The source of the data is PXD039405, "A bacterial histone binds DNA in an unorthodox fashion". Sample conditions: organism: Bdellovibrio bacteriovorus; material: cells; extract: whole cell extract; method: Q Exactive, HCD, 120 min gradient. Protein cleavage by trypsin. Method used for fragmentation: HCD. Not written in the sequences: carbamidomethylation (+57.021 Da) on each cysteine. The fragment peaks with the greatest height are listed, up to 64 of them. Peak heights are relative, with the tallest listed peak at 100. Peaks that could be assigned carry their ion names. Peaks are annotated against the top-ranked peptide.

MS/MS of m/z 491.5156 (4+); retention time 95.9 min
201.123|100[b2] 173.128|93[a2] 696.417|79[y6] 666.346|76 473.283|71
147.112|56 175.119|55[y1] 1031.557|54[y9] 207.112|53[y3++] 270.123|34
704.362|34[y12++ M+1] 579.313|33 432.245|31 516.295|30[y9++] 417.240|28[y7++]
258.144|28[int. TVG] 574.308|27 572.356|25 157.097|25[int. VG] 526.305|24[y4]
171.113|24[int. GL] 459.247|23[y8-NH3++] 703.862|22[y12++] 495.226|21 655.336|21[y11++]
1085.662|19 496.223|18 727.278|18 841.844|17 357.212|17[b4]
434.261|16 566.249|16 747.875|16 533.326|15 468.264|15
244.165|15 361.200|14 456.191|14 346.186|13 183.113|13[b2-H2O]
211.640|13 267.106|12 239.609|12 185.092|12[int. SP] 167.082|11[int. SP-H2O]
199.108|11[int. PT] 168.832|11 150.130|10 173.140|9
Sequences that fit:
1. VTVGLSPYDPTHGLITHR (confidence 99%)
Calculated mass: 1962.0323 Da | Error: +0.5 ppm | Intensity explained: 54% | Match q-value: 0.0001 | Source protein: Translation initiation factor IF-1 (B9G79_16735, A0A1Z3NCC1) | Position in protein: 53-70 | Stretches of unproven order: V1-T2, V3-G4, L5-S6, Y8-D9, P10-T11, G13-L14, T16-H17